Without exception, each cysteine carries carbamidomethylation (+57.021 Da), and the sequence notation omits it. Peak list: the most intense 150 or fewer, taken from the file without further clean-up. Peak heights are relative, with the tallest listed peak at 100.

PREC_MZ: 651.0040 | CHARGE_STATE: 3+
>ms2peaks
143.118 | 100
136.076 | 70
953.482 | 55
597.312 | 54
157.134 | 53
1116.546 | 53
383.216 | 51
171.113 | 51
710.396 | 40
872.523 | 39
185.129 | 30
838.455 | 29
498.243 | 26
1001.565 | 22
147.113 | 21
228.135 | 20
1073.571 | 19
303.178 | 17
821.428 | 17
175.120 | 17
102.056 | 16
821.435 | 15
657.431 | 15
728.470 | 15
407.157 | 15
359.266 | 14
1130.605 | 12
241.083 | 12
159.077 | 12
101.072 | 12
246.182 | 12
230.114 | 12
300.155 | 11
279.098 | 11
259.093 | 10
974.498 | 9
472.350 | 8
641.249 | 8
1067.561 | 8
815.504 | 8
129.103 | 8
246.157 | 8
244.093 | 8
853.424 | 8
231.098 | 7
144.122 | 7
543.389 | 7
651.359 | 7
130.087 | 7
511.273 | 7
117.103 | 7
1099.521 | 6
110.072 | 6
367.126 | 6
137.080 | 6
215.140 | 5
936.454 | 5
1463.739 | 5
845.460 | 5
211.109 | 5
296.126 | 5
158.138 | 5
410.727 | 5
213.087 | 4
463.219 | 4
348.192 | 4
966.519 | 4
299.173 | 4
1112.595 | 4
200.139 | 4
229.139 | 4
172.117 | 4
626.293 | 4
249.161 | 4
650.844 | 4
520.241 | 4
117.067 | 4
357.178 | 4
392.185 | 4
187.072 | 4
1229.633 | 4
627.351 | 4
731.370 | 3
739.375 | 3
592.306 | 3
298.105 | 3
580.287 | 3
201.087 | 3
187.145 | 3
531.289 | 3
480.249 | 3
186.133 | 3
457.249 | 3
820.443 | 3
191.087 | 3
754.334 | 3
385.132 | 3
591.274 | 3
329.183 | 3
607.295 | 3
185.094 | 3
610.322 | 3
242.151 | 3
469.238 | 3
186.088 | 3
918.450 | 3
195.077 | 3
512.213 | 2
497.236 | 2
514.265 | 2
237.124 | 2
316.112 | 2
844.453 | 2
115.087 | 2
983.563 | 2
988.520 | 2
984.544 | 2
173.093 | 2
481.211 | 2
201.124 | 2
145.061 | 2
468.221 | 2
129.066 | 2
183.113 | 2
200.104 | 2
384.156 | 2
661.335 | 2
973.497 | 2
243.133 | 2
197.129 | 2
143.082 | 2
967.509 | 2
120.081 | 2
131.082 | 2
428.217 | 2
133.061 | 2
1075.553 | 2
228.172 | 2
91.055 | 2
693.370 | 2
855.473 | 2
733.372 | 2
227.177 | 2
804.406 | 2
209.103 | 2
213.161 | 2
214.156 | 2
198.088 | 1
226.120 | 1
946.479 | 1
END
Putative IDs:
- TGAVAAGENLTINLDHQAR | 0.90
Calculated mass: 1949.9919 Da; Precursor error: -0.9 ppm; Protein: General stress protein 16U (yceD13, A0ABY3ZC55); Protein positions: 349-367; Order taken from the database: T1-G2, A5-L10, N13-D15, H16-Q17
Labelled peaks: 175.120 = y1, 102.056 = immonium E, 159.077 = b2, 101.072 = immonium Q, 230.114 = b3, 1067.561 = y9, 246.157 = y2, 853.424 = y7, 511.273 = y4, 110.072 = immonium H, 1463.739 = y13-17, 966.519 = y8, 754.334 = b9-17, 329.183 = b4, 131.082 = a2

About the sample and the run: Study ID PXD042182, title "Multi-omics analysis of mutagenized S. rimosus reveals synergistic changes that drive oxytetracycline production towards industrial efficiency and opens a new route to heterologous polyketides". Derived from Streptomyces rimosus subsp. rimosus. The digesting enzyme was trypsin. Instrument for these spectra: Q Exactive HF. Note that fragments of known charge are reported as if singly charged.